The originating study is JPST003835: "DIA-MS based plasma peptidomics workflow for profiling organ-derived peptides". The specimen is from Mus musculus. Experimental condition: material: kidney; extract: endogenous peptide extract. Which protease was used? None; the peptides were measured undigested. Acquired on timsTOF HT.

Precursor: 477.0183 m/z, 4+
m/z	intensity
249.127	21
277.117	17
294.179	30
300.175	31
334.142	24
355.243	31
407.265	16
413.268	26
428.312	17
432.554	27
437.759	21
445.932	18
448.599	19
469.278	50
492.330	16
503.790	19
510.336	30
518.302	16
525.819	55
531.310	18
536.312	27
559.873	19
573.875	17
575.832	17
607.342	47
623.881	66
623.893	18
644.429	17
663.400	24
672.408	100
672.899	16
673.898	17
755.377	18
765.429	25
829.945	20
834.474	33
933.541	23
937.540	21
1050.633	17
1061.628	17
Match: VFEGEPGKKVNLAELFK (99%)
Mods: none
Chemical formula: C89H141N21O25
Share of listed intensity explained: 48%
Bond coverage: 11 of 16
Organism: Mus musculus
Neutral mass: 1904.044 Da
Peak identities: {"294.179": "y2", "407.265": "y3", "536.312": "y4", "607.342": "y5", "834.474": "y7", "933.541": "y8", "1061.628": "y9", "623.881": "y11^2+", "672.408": "y12^2+", "448.599": "y12^3+", "765.429": "y14^2+", "829.945": "y15^2+", "518.302": "y4-18", "663.400": "y12-18^2+", "277.117": "int. FE", "510.336": "int. PGKKV"}